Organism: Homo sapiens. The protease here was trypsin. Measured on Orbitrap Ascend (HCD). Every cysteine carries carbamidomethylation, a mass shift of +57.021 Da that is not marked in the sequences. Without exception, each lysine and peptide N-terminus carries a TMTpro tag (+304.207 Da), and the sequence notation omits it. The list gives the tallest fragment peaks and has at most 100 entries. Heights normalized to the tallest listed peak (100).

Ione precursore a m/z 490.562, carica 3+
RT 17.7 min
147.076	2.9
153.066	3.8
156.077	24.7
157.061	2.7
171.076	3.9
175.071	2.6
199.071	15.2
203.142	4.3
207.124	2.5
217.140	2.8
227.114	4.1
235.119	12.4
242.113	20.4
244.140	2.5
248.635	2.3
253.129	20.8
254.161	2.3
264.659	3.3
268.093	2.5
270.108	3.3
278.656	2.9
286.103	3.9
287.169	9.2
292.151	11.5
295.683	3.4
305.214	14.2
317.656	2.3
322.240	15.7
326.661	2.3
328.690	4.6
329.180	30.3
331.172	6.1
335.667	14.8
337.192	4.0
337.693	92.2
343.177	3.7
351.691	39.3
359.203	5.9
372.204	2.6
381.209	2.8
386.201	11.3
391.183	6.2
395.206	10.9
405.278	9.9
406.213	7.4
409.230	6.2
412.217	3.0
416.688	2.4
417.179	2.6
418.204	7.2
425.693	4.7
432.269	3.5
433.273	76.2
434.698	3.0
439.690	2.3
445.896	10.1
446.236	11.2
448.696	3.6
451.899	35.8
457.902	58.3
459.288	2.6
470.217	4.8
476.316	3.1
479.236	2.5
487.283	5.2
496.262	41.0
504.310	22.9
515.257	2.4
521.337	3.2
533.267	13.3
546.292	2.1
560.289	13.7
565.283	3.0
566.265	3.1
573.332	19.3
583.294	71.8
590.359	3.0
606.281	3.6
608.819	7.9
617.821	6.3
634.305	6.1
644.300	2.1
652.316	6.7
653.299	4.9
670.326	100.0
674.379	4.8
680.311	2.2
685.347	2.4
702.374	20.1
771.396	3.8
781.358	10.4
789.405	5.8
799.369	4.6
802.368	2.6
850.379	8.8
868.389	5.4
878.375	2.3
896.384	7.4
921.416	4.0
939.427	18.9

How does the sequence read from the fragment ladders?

The uncharged mass of the precursor at m/z 490.562 (3+) is 1468.664 Da.

Starting from water plus a proton (19.018), the y series reads from the C-terminus:
y1 156.077: +137.059 = H
y2 253.129: +97.052 = P
y3 409.230: +156.101 = R
y4 496.262: +87.032 = S
y5 583.294: +87.032 = S
y6 670.326: +87.032 = S
y7 799.369: +129.043 = E
What remains between the final y ion and the whole peptide (MH+)? 670.30 = a gap (residues unknown)

Reading from the N-terminal end, the b series starts at a proton (1.007):
b1 433.273: +432.266 = Q with the terminal +304.21
b2 504.310: +71.037 = A

From b 504.310, y 799.369 and the neutral mass: 167.00 = S(+79.97)

The peptide matched here is QAS(+79.97)ESSSRPH; its mass is calculated as 1468.663 Da.

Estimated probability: 99%
Peak assignments:
156.077,y1
253.129,y2
409.230,y3
496.262,y4
248.635,y4(2+)
583.294,y5
292.151,y5(2+)
670.326,y6
335.667,y6(2+)
799.369,y7
433.273,b1
504.310,b2
235.119,y2-H2O
479.236,y4-NH3
565.283,y5-H2O
566.265,y5-NH3
652.316,y6-H2O
326.661,y6-H2O(2+)
781.358,y7-H2O
391.183,y7-H2O(2+)
868.389,y8-H3PO4
434.698,y8-H3PO4(2+)
939.427,y9-H3PO4
470.217,y9-H3PO4(2+)
487.283,b2-NH3
573.332,b3-H3PO4
653.299,b3-H2O
702.374,b4-H3PO4
789.405,b5-H3PO4
560.289,b8-H3PO4(2+)
608.819,b9-H3PO4(2+)
405.278,a1
476.316,a2
457.902,parent-H3PO4(3+)
147.076,internal SS-CO
157.061,internal SS-H2O
175.071,internal SS
244.140,internal SR
254.161,internal RP
331.172,internal SSR
418.204,internal SSSR
305.214,intact tag